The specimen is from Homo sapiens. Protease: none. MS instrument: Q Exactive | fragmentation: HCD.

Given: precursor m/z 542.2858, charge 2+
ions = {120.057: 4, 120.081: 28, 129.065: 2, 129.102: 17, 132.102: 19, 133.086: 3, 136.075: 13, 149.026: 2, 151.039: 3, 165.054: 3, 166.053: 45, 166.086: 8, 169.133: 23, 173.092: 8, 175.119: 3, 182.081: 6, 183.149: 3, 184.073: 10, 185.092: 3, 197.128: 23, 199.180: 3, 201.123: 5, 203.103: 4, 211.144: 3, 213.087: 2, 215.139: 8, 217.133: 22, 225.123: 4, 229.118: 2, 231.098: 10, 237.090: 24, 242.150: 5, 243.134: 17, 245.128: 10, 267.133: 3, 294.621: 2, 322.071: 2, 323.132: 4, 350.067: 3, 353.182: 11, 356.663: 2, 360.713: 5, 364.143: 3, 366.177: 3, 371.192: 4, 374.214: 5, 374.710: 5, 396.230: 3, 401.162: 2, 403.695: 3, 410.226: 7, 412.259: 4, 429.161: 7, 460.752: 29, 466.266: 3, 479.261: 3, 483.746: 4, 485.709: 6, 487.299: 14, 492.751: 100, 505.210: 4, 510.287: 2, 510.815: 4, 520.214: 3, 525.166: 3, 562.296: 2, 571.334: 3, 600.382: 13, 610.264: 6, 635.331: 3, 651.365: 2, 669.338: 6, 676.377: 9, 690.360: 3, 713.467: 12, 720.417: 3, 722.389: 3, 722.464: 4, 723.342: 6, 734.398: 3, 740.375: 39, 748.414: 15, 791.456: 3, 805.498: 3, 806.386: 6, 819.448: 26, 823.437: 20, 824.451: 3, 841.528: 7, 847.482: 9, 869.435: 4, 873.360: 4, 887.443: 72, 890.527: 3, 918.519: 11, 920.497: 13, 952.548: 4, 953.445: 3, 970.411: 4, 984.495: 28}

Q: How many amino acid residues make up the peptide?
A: It contains 9 residues.

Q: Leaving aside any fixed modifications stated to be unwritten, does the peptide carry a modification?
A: Yes. The peptide carries the following: oxidation on M9.

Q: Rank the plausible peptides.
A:
- VPFARYLAM[Oxidation] [firm]

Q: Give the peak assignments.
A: 120.081 (F immonium), 136.075 (Y immonium), 166.053 (y1), 169.133 (a2), 173.092 (y2-CH4SO), 197.128 (b2), 217.133 (internal-PF-CO), 237.090 (y2), 245.128 (internal-PF), 460.752 (y8-CH4SO(2+)), 492.751 (y8(2+)), 510.287 (prec-CH4SO(2+)), 571.334 (b5), 635.331 (internal-PFARY), 669.338 (y5), 676.377 (y6-CH4SO), 723.342 (y6-NH3), 734.398 (b6), 740.375 (y6), 748.414 (internal-PFARYL), 847.482 (b7), 887.443 (y7), 890.527 (a8), 918.519 (b8), 920.497 (y8-CH4SO), 984.495 (y8)

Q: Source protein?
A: Histidine--tRNA ligase, cytoplasmic (HARS1, P12081), residues 133 to 141; the same sequence is also encoded elsewhere (other genes: 1).